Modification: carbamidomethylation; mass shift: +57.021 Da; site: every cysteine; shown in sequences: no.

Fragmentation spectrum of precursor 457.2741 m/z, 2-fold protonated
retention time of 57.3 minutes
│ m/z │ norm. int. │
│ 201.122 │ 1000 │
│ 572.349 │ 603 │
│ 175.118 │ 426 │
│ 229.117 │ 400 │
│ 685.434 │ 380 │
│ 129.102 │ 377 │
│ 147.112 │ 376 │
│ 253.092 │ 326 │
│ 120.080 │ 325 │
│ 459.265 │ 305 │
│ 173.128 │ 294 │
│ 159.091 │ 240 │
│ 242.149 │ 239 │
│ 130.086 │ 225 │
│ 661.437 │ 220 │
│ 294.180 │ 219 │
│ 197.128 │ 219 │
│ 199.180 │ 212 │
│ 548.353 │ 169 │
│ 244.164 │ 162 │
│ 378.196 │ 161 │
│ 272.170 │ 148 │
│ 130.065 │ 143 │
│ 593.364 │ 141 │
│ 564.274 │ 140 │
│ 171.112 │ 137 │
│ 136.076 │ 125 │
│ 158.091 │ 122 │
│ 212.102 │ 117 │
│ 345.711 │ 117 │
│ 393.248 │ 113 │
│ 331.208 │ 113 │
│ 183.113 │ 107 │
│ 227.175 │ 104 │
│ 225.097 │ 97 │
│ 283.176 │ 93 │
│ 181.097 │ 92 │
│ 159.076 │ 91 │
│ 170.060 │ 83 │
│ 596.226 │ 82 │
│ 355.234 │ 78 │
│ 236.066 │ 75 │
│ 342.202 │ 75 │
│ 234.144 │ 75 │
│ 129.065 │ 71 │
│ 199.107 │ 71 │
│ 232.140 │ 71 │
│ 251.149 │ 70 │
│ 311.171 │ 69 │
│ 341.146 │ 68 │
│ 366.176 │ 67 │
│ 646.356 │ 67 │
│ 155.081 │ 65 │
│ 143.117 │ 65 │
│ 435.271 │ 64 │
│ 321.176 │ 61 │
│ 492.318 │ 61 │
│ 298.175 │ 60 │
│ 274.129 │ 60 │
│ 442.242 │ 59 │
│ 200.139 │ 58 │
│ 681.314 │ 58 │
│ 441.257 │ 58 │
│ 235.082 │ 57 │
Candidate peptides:
- DLLLQVGR - very high
PTMs: none
Elemental formula: C40H72N12O12
Error: -6.1 ppm
Share of listed intensity explained: 35%
Bonds covered: 6 of 7
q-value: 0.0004
From protein: Wee1-like protein kinase (Wee1, P47810)
Protein positions: 404-411
Taxon: Mus musculus
Observed mass: 912.534 Da
Peak assignments:
175.118 y1
232.140 y2
331.208 y3
459.265 y4
572.349 y5
685.434 y6
229.117 b2
342.202 b3
158.091 y1-NH3
441.257 y4-H2O
442.242 y4-NH3
201.122 a2
355.234 int(LLQ)

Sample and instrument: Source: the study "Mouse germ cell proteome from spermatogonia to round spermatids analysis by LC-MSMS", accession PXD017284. Sampled organism(s): Mus musculus. Sample conditions: material: male germ cells; fraction: fraction 3. Enzymatic digestion was performed using trypsin. Tandem mass spectra were obtained on Q Exactive HF by means of HCD fragmentation.